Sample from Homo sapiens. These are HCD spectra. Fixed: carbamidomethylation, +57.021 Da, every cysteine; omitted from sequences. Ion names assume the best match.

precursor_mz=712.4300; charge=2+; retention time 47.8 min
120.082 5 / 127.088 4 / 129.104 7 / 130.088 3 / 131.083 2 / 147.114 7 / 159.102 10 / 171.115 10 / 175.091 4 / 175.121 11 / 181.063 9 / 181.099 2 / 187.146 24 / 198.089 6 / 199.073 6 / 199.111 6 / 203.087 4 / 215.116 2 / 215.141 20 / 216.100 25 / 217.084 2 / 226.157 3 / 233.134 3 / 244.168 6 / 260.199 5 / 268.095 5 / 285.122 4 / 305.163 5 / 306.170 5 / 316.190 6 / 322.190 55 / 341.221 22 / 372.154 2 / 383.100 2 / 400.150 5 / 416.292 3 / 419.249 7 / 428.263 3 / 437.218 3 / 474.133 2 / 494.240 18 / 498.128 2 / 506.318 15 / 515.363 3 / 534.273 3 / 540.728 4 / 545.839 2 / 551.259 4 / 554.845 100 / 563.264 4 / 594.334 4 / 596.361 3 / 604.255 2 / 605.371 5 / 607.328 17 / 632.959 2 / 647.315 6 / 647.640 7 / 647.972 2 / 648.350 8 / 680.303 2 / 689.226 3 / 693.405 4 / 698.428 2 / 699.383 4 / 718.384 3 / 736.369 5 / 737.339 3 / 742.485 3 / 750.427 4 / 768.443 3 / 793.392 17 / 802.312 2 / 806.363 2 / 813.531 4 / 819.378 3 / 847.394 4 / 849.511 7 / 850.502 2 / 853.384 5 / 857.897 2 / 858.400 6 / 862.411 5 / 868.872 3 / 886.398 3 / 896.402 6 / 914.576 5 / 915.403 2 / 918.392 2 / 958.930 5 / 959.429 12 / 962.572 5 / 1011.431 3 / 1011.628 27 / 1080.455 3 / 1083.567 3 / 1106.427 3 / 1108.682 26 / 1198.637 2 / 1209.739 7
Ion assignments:
| m/z | ion |
|---|---|
| 147.114 | y1 +K |
| 260.199 | y2 +L |
| 416.292 | y4 +GV |
| 515.363 | y5 +V |
| 742.485 | y7 +QV |
| 813.531 | y8 +A |
| 914.576 | y9 +T |
| 1011.628 | y10 +P |
| 506.318 | y10^2+ |
| 1108.682 | y11 +P |
| 554.845 | y11^2+ |
| 1209.739 | y12 +T |
| 605.371 | y12^2+ |
| 215.141 | b2 +TI |
| 316.190 | b3 +T |
| 129.104 | y1-H2O |
| 130.088 | y1-NH3 |
| 545.839 | y11-H2O^2+ |
| 596.361 | y12-H2O^2+ |
| 187.146 | a2 |
| 594.334 | internal PPTAQV |
Matches:
  TITPPTAQVVGVLK (0.90)
Modified residues: none
Elemental formula: C65H114N16O19
Monoisotopic mass: 1422.8446 Da
Precursor error: +0.6 ppm
Explained intensity: 38%
From protein: F-actin-capping protein subunit alpha-1 (CAPZA1, P52907)
Measured neutral mass: 1422.845 Da
Order taken from the database: T1-I2, Q8-V9, G11-V12